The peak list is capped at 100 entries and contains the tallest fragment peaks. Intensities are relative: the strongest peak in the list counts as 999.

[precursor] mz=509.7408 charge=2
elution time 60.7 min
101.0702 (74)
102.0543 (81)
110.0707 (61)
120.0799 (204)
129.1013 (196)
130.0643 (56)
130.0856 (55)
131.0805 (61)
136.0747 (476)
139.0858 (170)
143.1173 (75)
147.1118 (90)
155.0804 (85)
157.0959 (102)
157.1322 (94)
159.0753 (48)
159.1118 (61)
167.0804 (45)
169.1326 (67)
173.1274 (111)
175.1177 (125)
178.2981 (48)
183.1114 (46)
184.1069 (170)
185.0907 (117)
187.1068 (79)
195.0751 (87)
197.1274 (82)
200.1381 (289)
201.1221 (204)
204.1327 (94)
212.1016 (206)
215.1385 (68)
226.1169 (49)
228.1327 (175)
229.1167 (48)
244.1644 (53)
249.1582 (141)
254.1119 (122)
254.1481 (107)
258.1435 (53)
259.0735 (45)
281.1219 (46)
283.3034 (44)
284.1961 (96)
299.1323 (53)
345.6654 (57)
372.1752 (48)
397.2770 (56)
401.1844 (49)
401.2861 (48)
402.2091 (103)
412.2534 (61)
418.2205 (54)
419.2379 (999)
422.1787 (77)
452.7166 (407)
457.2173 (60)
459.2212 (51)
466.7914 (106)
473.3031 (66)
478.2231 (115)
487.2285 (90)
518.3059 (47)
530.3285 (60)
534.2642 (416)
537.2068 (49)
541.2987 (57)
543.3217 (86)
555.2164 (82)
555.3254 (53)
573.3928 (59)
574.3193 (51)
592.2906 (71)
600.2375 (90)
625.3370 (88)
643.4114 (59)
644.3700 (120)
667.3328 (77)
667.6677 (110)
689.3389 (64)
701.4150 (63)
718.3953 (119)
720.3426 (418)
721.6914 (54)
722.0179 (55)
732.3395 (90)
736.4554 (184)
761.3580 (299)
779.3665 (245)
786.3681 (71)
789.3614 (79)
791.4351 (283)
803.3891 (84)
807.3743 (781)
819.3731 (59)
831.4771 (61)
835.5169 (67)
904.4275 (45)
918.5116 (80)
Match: [+57.0215]-GPSWDPFR
Confidence: medium
Observed mass: 1017.467 Da
Identified fragments:
y3+	419.2379
y6+	807.3743
y5+	720.3426
y4+	534.2642
y7++	452.7166
b2+	212.1016
imm F	120.0799
a2+	184.1069
y1+	175.1177
y3-NH3+	402.2091
b5+	600.2375
y6-H2O+	789.3614
b3+	299.1323
b3-H2O+	281.1219
y7+	904.4275

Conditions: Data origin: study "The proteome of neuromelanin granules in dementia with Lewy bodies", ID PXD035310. Biological source: Homo sapiens. Proteins were digested with trypsin. Spectra were recorded on Orbitrap Fusion Lumos using HCD fragmentation.